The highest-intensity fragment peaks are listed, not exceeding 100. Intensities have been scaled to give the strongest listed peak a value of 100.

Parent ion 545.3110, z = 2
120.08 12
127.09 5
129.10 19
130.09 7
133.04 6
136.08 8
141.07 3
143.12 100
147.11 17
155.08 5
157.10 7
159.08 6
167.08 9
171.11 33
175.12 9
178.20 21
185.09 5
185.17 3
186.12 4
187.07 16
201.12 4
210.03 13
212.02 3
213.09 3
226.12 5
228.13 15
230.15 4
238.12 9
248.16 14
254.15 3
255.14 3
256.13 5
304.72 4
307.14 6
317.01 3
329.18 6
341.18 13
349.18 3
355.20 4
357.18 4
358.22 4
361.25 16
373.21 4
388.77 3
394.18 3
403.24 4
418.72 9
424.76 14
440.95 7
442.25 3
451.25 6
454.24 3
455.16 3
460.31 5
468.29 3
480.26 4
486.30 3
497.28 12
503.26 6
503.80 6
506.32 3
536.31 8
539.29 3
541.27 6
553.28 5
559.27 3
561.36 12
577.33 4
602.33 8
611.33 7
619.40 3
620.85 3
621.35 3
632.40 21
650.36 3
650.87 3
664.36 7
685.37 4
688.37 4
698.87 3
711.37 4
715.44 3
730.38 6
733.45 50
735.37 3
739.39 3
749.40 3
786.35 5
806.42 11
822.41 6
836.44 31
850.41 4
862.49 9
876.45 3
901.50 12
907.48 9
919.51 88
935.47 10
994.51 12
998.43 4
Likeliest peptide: GLGETATVLTK
Confidence: 0.99
Modified residues: none; Molecular formula: C47H84N12O17; Calculated monoisotopic mass: 1088.6077 Da; Precursor error: -0.3 ppm; Intensity explained: 53%; Bonds covered: 9 of 10; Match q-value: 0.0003; Species: Homo sapiens; Neutral mass: 1088.607 Da; Order taken from the database: G1-L2
Matched peaks: 129.10 (y1-H2O), 130.09 (y1-NH3), 143.12 (a2), 147.11 (y1), 159.08 (internal-GE-CO), 171.11 (b2), 187.07 (internal-GE), 201.12 (internal-TV), 228.13 (b3), 230.15 (y2-H2O), 248.16 (y2), 329.18 (a4), 357.18 (b4), 358.22 (y7-H2O++), 361.25 (y3), 373.21 (internal-TATV), 451.25 (y9-H2O++), 460.31 (y4), 536.31 (p-H2O++), 561.36 (y5), 632.40 (y6), 711.37 (b8-H2O), 715.44 (y7-H2O), 733.45 (y7), 862.49 (y8), 901.50 (y9-H2O), 919.51 (y9)

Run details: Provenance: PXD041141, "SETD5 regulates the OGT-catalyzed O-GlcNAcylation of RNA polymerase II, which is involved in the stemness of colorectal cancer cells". This one is from Homo sapiens. Experimental condition: material: cells; genotype: overexpression of Flag-tagged SETD5 and OGT; treatment: Thiamet-G (OGA inhibitor); extract: anti-FLAG immunoprecipitation, SETD5 gel band in-gel tryptic digest. Protease used: trypsin. The instrument was Orbitrap Fusion Lumos, and the fragmentation method was HCD.